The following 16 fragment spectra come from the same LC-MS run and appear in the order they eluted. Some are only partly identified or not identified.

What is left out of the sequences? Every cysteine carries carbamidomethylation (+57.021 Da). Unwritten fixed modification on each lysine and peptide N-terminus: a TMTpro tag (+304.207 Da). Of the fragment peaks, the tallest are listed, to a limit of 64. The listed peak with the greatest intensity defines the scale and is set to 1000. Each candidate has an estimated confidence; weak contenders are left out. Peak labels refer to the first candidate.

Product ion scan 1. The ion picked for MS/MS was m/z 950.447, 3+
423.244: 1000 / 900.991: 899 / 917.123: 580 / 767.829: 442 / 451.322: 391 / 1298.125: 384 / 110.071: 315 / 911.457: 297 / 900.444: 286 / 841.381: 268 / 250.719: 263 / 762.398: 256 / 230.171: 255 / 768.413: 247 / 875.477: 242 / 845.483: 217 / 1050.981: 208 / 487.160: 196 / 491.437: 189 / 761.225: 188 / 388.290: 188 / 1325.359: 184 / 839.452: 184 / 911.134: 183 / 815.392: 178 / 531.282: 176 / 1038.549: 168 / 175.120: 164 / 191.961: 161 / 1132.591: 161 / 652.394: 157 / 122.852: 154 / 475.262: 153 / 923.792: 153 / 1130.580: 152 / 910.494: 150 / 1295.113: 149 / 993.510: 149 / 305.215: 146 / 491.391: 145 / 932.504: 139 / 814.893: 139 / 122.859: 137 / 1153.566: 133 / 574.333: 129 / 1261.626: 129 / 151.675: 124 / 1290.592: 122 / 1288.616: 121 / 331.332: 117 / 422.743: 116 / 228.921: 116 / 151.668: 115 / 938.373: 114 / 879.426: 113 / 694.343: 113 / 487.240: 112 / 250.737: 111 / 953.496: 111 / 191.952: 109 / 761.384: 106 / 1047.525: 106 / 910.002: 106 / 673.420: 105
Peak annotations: {"110.07": "immonium H", "175.12": "y1", "305.22": "tag ion", "475.26": "y4", "574.33": "y5", "762.40": "b5", "768.41": "y7", "839.45": "y8", "875.48": "b6", "910.49": "y9", "932.50": "b7", "1038.55": "y10", "1047.53": "b8", "1153.57": "y11"}
Putative peptide: AEEAGIGDT(+79.97)PNQEDQAAGHVTQAR, almost certain, 99%
Matched intensity: 19% | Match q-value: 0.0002

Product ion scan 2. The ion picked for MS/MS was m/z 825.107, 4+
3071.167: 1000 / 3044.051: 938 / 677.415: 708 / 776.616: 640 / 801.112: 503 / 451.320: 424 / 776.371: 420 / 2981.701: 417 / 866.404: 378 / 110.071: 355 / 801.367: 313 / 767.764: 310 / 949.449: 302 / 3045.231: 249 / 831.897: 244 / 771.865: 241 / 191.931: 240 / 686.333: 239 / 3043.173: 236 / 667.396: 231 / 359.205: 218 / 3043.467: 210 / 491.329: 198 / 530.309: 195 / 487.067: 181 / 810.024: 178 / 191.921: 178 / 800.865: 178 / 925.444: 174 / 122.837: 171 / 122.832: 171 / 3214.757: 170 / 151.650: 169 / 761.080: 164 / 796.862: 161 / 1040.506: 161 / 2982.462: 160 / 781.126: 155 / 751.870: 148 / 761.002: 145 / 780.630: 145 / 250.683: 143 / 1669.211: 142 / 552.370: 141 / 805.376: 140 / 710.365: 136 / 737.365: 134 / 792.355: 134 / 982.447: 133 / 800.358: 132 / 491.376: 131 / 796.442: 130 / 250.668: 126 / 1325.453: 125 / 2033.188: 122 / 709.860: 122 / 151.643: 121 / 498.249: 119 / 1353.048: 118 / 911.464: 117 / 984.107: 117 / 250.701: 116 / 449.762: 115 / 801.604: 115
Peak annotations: {"110.07": "immonium H", "451.32": "y1", "498.25": "y5(2+)", "530.31": "b7(2+)", "677.42": "y3", "709.86": "b10(2+)", "710.37": "b10(2+) isotope", "831.90": "b12(2+)", "866.40": "b13-H3PO4(2+)"}
Putative peptide: RPSTAIEEDDEDS(+79.97)PSECHT(+79.97)PEK, highly likely, 85%; another sequence or form, less likely, 15%
Matched intensity: 18% | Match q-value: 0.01

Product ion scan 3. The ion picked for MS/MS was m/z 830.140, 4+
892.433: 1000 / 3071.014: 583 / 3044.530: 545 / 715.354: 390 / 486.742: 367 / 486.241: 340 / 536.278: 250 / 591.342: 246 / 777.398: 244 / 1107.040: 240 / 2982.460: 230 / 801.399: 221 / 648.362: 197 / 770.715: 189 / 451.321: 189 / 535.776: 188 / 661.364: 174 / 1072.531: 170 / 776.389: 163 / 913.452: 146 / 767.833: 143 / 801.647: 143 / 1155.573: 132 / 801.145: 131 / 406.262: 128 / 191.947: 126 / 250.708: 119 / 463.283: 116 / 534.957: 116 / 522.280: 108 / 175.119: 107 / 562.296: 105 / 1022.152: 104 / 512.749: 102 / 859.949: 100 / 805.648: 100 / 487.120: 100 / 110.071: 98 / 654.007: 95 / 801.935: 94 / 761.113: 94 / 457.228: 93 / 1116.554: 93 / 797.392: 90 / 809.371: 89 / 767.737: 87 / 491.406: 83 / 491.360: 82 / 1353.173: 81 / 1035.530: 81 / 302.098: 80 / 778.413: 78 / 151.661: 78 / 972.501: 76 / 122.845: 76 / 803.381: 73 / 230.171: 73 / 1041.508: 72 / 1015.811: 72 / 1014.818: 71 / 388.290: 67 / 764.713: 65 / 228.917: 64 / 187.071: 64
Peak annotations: {"110.07": "immonium H", "175.12": "y1", "302.10": "int GED", "406.26": "b1", "457.23": "y8(2+)", "463.28": "b2", "512.75": "y9-NH3(2+)", "534.96": "y11(3+)", "562.30": "y5", "591.34": "b3", "648.36": "b4", "654.01": "y14(3+)", "661.36": "y6", "776.39": "y7", "801.94": "y11(2+)", "805.65": "precursor-H3PO4(4+)", "809.37": "y18(3+)", "892.43": "b6", "913.45": "y8", "1041.51": "y9", "1072.53": "y16-H3PO4(2+)"}
Putative peptide: TGQGEDPSS(+79.97)DELDKEQHDVTNATR, highly likely, 85%; TGQGEDPS(+79.97)SDELDKEQHDVTNATR, less likely, 10%
Matched intensity: 34%

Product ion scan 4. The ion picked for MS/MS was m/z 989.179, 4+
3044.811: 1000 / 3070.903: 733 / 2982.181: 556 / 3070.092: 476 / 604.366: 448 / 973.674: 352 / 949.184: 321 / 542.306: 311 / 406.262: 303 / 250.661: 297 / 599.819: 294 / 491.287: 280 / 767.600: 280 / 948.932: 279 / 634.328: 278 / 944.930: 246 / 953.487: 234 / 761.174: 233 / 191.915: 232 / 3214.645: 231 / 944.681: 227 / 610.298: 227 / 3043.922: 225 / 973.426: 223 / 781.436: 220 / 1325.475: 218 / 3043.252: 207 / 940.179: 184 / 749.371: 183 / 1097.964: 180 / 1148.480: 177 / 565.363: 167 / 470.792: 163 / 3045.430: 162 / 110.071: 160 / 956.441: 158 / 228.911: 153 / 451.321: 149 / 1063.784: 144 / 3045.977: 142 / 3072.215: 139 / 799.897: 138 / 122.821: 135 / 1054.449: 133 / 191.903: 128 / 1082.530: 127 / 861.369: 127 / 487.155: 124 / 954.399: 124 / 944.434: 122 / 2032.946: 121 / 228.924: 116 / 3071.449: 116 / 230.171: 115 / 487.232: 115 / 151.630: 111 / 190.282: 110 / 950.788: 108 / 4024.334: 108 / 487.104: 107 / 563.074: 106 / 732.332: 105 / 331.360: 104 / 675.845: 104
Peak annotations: {"110.07": "immonium H", "406.26": "b1", "451.32": "y1", "565.36": "y2", "604.37": "b3", "610.30": "y8(2+)", "732.33": "y10(2+)", "781.44": "y4", "861.37": "y12(2+)", "953.49": "y6", "954.40": "y14(2+)", "1054.45": "y16(2+)", "1082.53": "y7", "1097.96": "y17(2+)", "1148.48": "y18(2+)"}
Putative peptide: TPTPLM(+15.99)ANDS(+79.97)TETSEAGEEEEDHEGDSENK, about even, 60%; TPTPLM(+15.99)ANDST(+79.97)ETSEAGEEEEDHEGDSENK, less likely, 20%; another sequence or form, less likely, 20%

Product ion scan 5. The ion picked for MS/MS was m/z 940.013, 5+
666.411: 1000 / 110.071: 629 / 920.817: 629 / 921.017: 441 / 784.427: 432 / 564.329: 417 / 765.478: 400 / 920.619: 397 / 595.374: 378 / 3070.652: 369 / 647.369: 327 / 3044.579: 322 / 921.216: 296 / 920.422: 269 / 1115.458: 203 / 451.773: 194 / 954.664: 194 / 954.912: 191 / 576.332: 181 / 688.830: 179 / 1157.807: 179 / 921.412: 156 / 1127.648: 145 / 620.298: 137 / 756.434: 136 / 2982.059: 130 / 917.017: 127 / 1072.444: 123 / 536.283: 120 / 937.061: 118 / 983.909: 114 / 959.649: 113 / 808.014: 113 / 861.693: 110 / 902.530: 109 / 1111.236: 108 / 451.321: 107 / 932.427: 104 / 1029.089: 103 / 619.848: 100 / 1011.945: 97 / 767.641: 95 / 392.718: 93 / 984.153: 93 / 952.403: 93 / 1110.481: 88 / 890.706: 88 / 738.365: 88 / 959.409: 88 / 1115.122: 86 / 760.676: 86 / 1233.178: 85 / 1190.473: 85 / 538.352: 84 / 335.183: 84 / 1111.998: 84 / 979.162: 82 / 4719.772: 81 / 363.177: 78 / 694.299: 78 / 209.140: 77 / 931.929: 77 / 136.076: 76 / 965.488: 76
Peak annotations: {"110.07": "immonium H", "363.18": "int HPQ", "392.72": "b5(2+)", "451.32": "y1", "451.77": "y6(2+)", "538.35": "y2", "564.33": "y9(2+)", "576.33": "b3", "595.37": "y3", "619.85": "y10-NH3(2+)", "620.30": "b9(2+)", "647.37": "b4", "666.41": "y4", "688.83": "b10(2+)", "738.37": "b11(2+)", "756.43": "a5", "765.48": "y5", "784.43": "b5", "808.01": "b18(3+)", "902.53": "y6", "920.42": "precursor-H3PO4(5+)", "920.62": "precursor-H3PO4(5+) isotope", "920.82": "precursor-H3PO4(5+) 2nd isotope", "921.02": "precursor-H3PO4(5+) 3rd isotope", "931.93": "b14(2+)", "932.43": "b14(2+) isotope", "965.49": "y16-H3PO4(2+)", "1011.95": "b15(2+)", "1127.65": "y9", "1190.47": "b27(3+)"}
Putative peptide: AAEAHPQDDHVEEECFHDCSAS(+79.97)FEEEQPGAHVAGSK, more likely than not, 70%; AAEAHPQDDHVEEECFHDCS(+79.97)ASFEEEQPGAHVAGSK, less likely, 20%

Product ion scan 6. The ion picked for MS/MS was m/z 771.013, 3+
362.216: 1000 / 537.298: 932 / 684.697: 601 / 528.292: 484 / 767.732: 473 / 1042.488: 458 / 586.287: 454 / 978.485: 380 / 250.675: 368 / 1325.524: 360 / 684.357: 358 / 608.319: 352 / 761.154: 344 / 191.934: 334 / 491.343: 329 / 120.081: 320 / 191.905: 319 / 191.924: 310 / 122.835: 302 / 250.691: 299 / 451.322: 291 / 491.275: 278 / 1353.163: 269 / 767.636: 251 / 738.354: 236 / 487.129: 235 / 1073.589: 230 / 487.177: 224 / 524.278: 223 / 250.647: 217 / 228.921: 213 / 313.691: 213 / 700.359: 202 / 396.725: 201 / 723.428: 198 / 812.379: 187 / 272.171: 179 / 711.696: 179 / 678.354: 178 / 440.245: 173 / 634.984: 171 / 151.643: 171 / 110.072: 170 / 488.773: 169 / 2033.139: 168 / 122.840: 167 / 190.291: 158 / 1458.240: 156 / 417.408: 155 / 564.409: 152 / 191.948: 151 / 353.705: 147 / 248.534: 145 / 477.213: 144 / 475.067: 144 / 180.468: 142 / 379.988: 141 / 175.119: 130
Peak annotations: {"120.08": "immonium F", "175.12": "y1", "272.17": "y2", "313.69": "y5(2+)", "353.71": "y6-NH3(2+)", "362.22": "y6(2+)", "396.73": "y7-H3PO4(2+)", "440.25": "y8-H3PO4(2+)", "488.77": "y9-H3PO4(2+)", "537.30": "y10-H3PO4(2+)", "586.29": "y10(2+)", "608.32": "b3", "723.43": "y6", "738.35": "precursor-H3PO4(3+)", "812.38": "b5", "1042.49": "b7-H3PO4", "1073.59": "y10-H3PO4"}
Putative peptide: STDM(+15.99)GFT(+79.97)PPSS(+79.97)PPTRPR, highly likely, 95%
Matched intensity: 35%

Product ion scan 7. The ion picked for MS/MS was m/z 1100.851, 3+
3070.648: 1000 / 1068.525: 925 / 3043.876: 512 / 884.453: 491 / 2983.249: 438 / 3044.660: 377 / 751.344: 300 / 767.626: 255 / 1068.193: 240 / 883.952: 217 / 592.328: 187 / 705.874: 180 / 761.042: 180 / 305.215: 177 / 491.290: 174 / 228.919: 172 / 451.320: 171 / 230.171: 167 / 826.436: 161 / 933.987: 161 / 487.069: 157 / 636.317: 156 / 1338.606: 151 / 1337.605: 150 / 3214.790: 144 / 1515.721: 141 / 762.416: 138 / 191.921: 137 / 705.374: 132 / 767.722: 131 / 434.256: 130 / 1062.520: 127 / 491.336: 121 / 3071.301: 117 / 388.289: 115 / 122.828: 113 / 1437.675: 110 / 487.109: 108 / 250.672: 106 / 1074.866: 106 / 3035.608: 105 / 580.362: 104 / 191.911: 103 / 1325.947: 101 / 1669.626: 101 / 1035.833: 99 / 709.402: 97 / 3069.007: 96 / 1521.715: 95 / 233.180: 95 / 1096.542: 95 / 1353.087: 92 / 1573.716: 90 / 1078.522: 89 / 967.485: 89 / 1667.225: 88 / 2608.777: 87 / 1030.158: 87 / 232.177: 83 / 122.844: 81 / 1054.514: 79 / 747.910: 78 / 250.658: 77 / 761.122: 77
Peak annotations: {"305.22": "tag ion", "434.26": "b1", "451.32": "y1", "580.36": "y2", "592.33": "b5(2+)", "636.32": "b3", "705.37": "b7(2+)", "705.87": "b7(2+) isotope", "709.40": "y3", "751.34": "b4", "826.44": "b9(2+)", "883.95": "b10(2+)", "967.49": "y5", "1068.19": "precursor-H3PO4(3+)", "1078.52": "y6-H2O", "1096.54": "y6", "1337.61": "y9-H3PO4", "1338.61": "y9-H3PO4 isotope"}
Putative peptide: ESDDKPEIEDVGS(+79.97)DEEEEEK, almost certain, 99%
Matched intensity: 25% | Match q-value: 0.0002

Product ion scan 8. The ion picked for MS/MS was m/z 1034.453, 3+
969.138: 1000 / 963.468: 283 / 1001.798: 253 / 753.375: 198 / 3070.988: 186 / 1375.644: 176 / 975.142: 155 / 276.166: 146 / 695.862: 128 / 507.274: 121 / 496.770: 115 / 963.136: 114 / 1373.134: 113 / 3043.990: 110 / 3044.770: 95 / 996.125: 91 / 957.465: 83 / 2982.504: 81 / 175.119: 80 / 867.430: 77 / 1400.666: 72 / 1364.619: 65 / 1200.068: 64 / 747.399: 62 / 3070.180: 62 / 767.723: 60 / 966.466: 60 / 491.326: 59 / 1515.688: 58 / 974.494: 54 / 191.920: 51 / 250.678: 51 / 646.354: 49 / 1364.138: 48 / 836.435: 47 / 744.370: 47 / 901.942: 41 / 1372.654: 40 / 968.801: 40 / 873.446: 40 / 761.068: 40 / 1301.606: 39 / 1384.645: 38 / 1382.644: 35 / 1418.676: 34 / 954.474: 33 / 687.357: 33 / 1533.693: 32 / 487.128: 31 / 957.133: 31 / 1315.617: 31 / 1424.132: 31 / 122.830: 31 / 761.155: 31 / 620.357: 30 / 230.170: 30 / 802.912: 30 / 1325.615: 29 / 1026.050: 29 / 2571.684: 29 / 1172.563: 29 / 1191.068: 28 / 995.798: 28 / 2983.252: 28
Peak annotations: {"175.12": "y1", "276.17": "y2", "496.77": "b6(2+)", "507.27": "b2", "620.36": "b3", "646.35": "y6", "695.86": "b10(2+)", "744.37": "b11-H2O(2+)", "747.40": "y7", "753.38": "b11(2+)", "802.91": "b12(2+)", "836.44": "b5", "867.43": "b13(2+)", "873.45": "y9-H3PO4", "901.94": "b14-H3PO4(2+)", "966.47": "b15-H3PO4(2+)", "974.49": "y10-H3PO4", "1001.80": "precursor-H3PO4(3+)", "1364.62": "b23-H3PO4(2+)"}
Putative peptide: SDISERPSVDDVES(+79.97)ETGS(+79.97)TGALETR, highly likely, 85%; SDISERPSVDDVES(+79.97)ET(+79.97)GSTGALETR, less likely, 10%
Matched intensity: 30%

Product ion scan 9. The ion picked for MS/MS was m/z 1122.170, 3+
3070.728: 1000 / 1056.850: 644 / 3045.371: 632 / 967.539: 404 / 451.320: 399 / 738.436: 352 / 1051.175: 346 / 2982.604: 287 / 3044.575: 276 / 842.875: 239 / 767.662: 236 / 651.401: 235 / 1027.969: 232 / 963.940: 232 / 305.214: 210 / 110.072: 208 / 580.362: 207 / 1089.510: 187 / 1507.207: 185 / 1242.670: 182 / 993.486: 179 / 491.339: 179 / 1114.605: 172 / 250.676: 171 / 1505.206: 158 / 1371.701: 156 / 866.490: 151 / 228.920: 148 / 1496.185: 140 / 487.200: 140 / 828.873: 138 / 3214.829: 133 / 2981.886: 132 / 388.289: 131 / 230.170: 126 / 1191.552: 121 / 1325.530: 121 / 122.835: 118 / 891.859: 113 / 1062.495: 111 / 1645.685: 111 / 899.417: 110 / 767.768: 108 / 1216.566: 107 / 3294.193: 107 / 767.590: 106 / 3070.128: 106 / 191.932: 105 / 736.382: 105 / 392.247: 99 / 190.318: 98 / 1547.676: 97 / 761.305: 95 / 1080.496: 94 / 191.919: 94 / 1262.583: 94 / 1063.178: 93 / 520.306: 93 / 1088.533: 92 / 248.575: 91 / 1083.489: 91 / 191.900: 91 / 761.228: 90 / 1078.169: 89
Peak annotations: {"110.07": "immonium H", "305.21": "tag ion", "392.25": "b1", "451.32": "y1", "520.31": "b2", "580.36": "y2", "651.40": "y3", "736.38": "b4", "738.44": "y4", "866.49": "y5", "891.86": "b13-H3PO4(2+)", "967.54": "y6", "993.49": "b6", "1062.50": "b7-H3PO4", "1089.51": "precursor-H3PO4(3+)", "1114.61": "y7", "1191.55": "b8-H3PO4", "1242.67": "y8", "1262.58": "b9-H3PO4", "1371.70": "y9"}
Putative peptide: SQSEEQS(+79.97)EASS(+79.97)EHLEQFTQSAEK, about even, 40%; SQSEEQS(+79.97)EAS(+79.97)SEHLEQFTQSAEK, less likely, 35%; SQSEEQSEAS(+79.97)S(+79.97)EHLEQFTQSAEK, less likely, 25%

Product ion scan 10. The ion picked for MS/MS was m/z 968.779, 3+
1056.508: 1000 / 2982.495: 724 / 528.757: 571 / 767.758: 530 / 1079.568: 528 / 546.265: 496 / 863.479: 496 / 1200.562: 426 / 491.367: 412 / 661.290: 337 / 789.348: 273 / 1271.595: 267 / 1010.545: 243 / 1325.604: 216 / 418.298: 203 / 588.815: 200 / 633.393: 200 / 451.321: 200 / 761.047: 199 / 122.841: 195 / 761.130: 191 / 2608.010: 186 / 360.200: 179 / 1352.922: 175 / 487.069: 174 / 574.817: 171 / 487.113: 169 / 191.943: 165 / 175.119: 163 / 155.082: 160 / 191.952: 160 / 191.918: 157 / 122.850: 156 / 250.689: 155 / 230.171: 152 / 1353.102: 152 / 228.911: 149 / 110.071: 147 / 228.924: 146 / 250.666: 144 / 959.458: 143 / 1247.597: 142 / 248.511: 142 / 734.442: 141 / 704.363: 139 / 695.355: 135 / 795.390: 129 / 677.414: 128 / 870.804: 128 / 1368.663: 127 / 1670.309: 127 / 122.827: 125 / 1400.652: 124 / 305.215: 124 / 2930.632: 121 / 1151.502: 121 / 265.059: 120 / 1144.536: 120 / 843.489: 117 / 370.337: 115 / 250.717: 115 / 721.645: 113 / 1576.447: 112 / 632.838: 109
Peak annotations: {"175.12": "y1", "305.22": "tag ion", "360.20": "y3", "418.30": "b1", "546.27": "y5", "633.39": "b3", "734.44": "b4", "863.48": "b5", "1010.55": "b6", "1079.57": "b7-H3PO4", "1400.65": "b10-H2O"}
Putative peptide: LQSTEFS(+79.97)PSGSEAGSPGLQNGEGQR, highly likely, 85%; another sequence or form, less likely, 15%
Matched intensity: 21% | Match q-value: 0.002

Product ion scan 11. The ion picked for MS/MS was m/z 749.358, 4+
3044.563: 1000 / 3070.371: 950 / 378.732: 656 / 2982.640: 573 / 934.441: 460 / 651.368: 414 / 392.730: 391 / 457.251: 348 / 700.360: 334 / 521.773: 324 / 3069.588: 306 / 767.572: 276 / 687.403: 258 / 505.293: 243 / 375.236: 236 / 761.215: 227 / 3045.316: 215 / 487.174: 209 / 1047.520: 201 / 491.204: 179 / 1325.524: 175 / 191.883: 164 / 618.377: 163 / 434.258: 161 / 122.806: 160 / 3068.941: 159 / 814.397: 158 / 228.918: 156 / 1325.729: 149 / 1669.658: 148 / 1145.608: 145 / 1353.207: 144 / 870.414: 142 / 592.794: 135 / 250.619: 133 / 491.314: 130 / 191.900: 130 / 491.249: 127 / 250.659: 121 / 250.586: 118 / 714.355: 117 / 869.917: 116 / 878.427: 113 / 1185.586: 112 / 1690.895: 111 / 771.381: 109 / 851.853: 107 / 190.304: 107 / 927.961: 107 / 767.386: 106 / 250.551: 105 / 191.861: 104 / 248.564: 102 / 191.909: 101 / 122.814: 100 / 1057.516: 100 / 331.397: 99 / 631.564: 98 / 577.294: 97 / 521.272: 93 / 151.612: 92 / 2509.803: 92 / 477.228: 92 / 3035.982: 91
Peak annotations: {"375.24": "y3", "434.26": "b1", "505.29": "b2", "577.29": "y5", "592.79": "y10(2+)", "618.38": "b3", "687.40": "b4-H3PO4", "714.36": "y6", "814.40": "y14(2+)", "869.92": "y15-NH3(2+)", "870.41": "y15-NH3(2+) isotope", "878.43": "y15(2+)", "927.96": "y16(2+)", "934.44": "y8", "1047.52": "y9"}
Putative peptide: EALS(+79.97)PEEVQSVQEHLGYHSDSLR, almost certain, 99%
Matched intensity: 21% | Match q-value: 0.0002

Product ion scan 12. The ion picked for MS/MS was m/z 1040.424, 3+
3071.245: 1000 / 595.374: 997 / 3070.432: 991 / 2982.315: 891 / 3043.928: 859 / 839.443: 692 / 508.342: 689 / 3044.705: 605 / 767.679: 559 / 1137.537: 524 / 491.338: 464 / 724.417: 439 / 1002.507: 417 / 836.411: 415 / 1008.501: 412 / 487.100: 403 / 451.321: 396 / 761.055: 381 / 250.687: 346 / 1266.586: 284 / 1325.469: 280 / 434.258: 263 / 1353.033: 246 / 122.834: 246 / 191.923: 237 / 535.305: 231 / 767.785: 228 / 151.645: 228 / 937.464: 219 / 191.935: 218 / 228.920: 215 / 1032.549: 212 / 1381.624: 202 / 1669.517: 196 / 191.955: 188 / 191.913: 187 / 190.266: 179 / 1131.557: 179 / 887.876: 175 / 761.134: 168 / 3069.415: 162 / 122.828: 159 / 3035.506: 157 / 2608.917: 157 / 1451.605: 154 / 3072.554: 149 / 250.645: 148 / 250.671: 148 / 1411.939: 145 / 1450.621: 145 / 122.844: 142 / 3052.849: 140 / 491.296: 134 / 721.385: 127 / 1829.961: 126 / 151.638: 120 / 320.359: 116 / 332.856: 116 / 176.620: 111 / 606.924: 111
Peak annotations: {"434.26": "b1", "451.32": "y1", "508.34": "y2", "535.31": "b2", "595.37": "y3", "721.39": "b3", "724.42": "y4", "836.41": "b4", "839.44": "y5", "937.46": "b5", "1002.51": "y6", "1008.50": "b6", "1131.56": "y7", "1137.54": "b7", "1266.59": "b8", "1381.62": "b9", "1450.62": "b10-H2O"}
Putative peptide: ETWDTAEEDSGT(+79.97)DS(+79.97)EYDESGK, about even, 50%; ETWDTAEEDS(+79.97)GTDS(+79.97)EYDESGK, less likely, 25%; ETWDTAEEDS(+79.97)GT(+79.97)DSEYDESGK, less likely, 20%

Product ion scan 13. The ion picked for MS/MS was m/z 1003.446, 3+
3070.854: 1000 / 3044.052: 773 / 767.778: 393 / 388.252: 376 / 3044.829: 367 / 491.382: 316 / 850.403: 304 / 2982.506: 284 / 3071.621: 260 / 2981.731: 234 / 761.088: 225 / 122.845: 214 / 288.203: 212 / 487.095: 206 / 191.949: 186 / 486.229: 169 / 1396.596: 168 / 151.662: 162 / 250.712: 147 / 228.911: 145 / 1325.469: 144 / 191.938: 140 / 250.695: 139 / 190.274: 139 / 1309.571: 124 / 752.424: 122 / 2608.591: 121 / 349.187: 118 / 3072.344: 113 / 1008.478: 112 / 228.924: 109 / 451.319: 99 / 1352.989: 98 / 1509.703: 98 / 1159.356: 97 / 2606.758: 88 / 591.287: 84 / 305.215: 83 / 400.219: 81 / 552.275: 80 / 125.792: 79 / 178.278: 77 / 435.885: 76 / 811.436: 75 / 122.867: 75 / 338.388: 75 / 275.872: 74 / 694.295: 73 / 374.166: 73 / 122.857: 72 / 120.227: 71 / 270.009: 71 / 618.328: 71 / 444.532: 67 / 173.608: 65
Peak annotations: {"288.20": "y2", "305.22": "tag ion", "486.23": "b1", "618.33": "y5", "850.40": "b5-H3PO4", "1008.48": "y8", "1309.57": "y11", "1396.60": "y12", "1509.70": "y13"}
Putative peptide: T(+79.97)PPST(+79.97)PPATANLSADDDFQNTDLR, more likely than not, 70%; T(+79.97)PPS(+79.97)TPPATANLSADDDFQNTDLR, less likely, 20%; another sequence or form, less likely, 10%

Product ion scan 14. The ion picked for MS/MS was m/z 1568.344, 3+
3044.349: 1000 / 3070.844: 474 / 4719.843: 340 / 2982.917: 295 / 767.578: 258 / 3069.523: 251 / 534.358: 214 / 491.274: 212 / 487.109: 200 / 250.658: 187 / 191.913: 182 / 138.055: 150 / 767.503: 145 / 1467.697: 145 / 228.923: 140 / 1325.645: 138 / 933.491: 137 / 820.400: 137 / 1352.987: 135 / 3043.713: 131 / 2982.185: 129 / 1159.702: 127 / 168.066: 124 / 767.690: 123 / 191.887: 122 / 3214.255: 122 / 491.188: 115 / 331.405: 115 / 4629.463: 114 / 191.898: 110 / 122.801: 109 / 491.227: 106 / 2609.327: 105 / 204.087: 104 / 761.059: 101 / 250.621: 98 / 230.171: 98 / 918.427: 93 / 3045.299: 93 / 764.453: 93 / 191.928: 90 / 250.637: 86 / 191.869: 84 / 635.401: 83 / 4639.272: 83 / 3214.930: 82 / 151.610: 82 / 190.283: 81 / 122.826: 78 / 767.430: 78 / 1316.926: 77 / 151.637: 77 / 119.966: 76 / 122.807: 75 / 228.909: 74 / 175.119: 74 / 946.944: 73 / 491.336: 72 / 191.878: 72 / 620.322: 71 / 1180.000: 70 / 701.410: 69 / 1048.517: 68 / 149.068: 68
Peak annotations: {"491.27": "b2", "534.36": "y2-H3PO4", "620.32": "b3", "820.40": "b5", "933.49": "b6", "1048.52": "b7", "1467.70": "b12"}
Putative peptide: DAEEALDSFGGAPLDNSADDADADGPGDSGDGEDELEM(+15.99)T(+79.97)K, about even, 60%; another sequence or form, about even, 40%

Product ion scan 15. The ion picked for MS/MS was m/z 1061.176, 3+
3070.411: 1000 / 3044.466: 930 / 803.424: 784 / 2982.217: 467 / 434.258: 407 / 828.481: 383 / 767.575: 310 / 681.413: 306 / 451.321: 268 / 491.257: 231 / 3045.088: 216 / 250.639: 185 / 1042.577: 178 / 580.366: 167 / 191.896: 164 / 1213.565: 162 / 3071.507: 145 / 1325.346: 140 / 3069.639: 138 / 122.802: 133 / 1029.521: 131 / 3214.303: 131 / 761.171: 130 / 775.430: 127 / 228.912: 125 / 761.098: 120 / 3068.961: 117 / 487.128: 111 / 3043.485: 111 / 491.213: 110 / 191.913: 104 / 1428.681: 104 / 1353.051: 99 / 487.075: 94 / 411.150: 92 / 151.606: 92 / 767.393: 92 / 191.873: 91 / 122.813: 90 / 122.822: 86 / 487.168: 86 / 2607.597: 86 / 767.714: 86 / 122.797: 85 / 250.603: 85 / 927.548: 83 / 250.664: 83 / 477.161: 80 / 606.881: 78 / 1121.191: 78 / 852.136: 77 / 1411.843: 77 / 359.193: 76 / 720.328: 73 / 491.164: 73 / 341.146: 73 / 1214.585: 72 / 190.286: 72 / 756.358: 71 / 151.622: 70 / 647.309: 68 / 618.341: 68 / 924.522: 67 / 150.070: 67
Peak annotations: {"434.26": "b1", "451.32": "y1", "580.37": "y2", "618.34": "b3", "681.41": "y3", "775.43": "a5", "803.42": "b5", "828.48": "y4", "927.55": "y5", "1029.52": "b7", "1042.58": "y6", "1213.57": "b9-H3PO4"}
Putative peptide: EPSGQPEDS(+79.97)PEAETSTLDVFTEK, highly likely, 95%
Matched intensity: 29% | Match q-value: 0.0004

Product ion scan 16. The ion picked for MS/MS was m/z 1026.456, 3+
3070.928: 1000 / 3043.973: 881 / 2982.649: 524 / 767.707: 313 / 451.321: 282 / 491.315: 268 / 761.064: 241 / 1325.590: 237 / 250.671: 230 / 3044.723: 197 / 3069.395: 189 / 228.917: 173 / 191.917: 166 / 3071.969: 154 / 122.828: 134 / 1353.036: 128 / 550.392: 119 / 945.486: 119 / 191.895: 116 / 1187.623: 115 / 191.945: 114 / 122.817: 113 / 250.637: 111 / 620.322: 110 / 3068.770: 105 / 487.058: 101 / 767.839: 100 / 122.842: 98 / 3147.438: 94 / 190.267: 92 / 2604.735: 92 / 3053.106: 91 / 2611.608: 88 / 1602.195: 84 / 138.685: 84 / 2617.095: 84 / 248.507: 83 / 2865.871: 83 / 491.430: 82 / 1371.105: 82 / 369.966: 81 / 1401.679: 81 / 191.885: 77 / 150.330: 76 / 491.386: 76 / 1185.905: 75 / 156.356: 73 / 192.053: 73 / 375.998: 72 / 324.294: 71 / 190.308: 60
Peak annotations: {"451.32": "y1", "550.39": "y2", "620.32": "b3", "945.49": "b6", "1187.62": "b8"}
Putative peptide: ADEPLDLEVDM(+15.99)ASEDS(+79.97)DQS(+79.97)VK, about even, 55%; ADEPLDLEVDM(+15.99)AS(+79.97)EDSDQS(+79.97)VK, less likely, 20%; ADEPLDLEVDM(+15.99)AS(+79.97)EDS(+79.97)DQSVK, less likely, 10%

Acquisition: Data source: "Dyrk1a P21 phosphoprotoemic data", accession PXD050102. The sample analysed here came from Mus musculus. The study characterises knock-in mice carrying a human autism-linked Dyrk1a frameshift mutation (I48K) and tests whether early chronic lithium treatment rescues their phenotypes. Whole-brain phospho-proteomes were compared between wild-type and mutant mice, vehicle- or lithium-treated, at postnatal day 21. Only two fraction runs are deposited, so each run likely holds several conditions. Sample conditions: material: whole brain; time: postnatal day 21; extract: phosphopeptide immunoaffinity enrichment. Cleaved with trypsin. Acquired on Orbitrap Fusion with HCD.